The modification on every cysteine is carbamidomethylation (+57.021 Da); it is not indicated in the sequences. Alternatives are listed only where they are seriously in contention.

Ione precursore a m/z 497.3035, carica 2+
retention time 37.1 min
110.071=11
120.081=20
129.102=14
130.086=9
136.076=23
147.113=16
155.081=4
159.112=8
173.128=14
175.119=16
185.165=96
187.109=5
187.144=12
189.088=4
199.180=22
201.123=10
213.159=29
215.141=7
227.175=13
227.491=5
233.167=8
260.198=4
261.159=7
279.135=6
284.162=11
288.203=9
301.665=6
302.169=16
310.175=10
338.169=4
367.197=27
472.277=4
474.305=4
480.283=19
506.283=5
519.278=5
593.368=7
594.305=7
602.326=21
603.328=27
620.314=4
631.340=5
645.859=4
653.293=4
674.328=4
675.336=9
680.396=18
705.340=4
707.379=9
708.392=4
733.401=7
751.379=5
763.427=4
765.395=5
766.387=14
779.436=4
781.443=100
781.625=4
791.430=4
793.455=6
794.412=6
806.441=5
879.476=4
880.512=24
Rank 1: IVTSLLGYK
Confidence in the match: 99%
Elemental formula: C47H80N10O13
Backbone bonds with an ion: 8 of 8
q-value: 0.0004
Organism: Bos taurus
Assignments:
110.071=11 n/a
120.081=20 n/a
129.102=14 y1-H2O
130.086=9 y1-NH3
136.076=23 imm. Y
147.113=16 y1
155.081=4 n/a
159.112=8 n/a
173.128=14 int(VT-CO)
175.119=16 n/a
185.165=96 a2
187.109=5 n/a
187.144=12 n/a
189.088=4 int(TS)
199.180=22 int(LL-CO)
201.123=10 int(VT)
213.159=29 b2
215.141=7 n/a
227.175=13 int(LL)
227.491=5 n/a
233.167=8 n/a
260.198=4 n/a
261.159=7 n/a
279.135=6 n/a
284.162=11 int(TSL-H2O)
288.203=9 n/a
301.665=6 n/a
302.169=16 int(TSL)
310.175=10 y2
338.169=4 n/a
367.197=27 y3
472.277=4 n/a
474.305=4 n/a
480.283=19 y4
506.283=5 n/a
519.278=5 n/a
593.368=7 y5
594.305=7 n/a
602.326=21 n/a
603.328=27 n/a
620.314=4 n/a
631.340=5 n/a
645.859=4 n/a
653.293=4 n/a
674.328=4 n/a
675.336=9 n/a
680.396=18 y6
705.340=4 n/a
707.379=9 n/a
708.392=4 n/a
733.401=7 n/a
751.379=5 n/a
763.427=4 y7-H2O
765.395=5 n/a
766.387=14 n/a
779.436=4 n/a
781.443=100 y7
781.625=4 n/a
791.430=4 n/a
793.455=6 n/a
794.412=6 n/a
806.441=5 n/a
879.476=4 n/a
880.512=24 y8

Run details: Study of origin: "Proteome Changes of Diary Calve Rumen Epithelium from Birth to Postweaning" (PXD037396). Species sampled: Bos taurus. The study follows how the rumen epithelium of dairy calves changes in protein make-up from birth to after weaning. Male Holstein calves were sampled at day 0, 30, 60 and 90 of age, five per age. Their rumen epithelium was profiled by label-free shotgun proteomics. Protease: trypsin. For these measurements the instrument was Q Exactive HF and fragmentation was done by HCD.